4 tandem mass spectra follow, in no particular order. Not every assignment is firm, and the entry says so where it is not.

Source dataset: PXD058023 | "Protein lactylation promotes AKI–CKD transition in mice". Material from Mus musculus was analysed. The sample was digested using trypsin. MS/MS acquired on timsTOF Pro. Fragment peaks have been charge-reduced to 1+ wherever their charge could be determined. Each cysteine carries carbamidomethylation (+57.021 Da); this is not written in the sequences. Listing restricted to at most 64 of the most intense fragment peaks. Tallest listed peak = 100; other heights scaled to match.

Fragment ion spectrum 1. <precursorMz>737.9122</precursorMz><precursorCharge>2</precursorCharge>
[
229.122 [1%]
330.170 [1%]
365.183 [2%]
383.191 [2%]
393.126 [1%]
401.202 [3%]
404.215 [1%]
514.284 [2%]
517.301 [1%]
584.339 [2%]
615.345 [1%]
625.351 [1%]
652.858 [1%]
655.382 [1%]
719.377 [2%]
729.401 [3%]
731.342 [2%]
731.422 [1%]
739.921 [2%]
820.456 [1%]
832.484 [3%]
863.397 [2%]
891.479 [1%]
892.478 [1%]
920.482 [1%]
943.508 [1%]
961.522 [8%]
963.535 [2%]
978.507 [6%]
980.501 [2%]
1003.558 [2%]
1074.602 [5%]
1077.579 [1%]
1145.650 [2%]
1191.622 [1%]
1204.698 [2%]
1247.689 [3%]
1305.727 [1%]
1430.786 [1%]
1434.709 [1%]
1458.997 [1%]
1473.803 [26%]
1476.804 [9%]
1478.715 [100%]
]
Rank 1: GILNVSAVDKSTGK[hydroxyisobutyryl]
Confidence: 30%
Also possible: GILNVSAVDK[hydroxyisobutyryl]STGK (10%)
These differ only in where the modification sits.
Identified fragments for the leading candidate:
891.48: y8
978.51: y9
1077.58: y10
1191.62: y11
652.86: y12++
584.34: b6
655.38: b7
729.40: p-NH3++
892.48: y8 M+1

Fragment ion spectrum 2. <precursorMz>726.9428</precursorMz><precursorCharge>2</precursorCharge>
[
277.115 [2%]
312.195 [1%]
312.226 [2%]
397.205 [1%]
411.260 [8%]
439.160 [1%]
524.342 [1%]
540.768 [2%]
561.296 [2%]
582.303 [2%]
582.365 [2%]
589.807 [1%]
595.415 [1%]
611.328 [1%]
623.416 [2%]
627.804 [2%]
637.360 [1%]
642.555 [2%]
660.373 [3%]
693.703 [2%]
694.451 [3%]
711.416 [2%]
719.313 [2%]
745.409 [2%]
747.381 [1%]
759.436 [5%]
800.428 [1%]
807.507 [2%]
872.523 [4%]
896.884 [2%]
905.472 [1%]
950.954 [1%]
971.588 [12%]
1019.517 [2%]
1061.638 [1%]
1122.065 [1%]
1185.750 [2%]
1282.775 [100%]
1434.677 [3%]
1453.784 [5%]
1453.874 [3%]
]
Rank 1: GIPK[hydroxyisobutyryl]VIVVITDGR
Confidence: 90%
Identified fragments:
561.30: y5
660.37: y6
759.44: y7
872.52: y8
971.59: y9
1282.78: y11
694.45: b6
312.20: internal PK[hydroxyisobutyryl]
411.26: internal PK[hydroxyisobutyryl]V
524.34: internal IPK[hydroxyisobutyryl]V
623.42: internal PK[hydroxyisobutyryl]VIV

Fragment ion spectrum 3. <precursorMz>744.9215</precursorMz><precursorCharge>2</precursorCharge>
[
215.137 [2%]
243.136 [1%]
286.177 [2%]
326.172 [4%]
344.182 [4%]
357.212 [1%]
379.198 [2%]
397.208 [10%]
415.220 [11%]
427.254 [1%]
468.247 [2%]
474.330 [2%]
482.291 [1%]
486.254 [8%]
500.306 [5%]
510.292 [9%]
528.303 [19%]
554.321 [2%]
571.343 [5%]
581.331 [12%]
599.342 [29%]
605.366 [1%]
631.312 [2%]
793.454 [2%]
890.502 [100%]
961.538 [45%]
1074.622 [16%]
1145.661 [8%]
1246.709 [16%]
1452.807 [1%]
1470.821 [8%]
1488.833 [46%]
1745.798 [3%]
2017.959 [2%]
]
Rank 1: EITALAPSTMK[hydroxyisobutyryl]IK
Confidence: 90%
Identified fragments:
474.33: y3
605.37: y4
793.45: y6
890.50: y7
961.54: y8
1074.62: y9
1145.66: y10
1246.71: y11
243.14: b2
344.18: b3
415.22: b4
528.30: b5
599.34: b6
326.17: b3-H2O
397.21: b4-H2O
510.29: b5-H2O
581.33: b6-H2O
215.14: a2
500.31: a5
571.34: a6
1488.83: p
286.18: internal ITA
357.21: internal TALA
631.31: internal PSTMK[hydroxyisobutyryl]

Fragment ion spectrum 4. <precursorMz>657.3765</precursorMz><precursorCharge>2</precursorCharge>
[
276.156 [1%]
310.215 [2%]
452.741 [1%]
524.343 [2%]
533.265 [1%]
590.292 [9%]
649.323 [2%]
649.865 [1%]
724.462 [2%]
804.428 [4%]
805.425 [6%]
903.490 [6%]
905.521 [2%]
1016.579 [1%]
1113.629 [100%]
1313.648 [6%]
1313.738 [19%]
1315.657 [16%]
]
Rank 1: TVPIVK[hydroxyisobutyryl]GGEATR
Confidence: 90%
Identified fragments:
533.27: y5
590.29: y6
804.43: y7
903.49: y8
1016.58: y9
1113.63: y10
724.46: b6
1313.74: p
310.22: internal VPI
524.34: internal PIVK[hydroxyisobutyryl]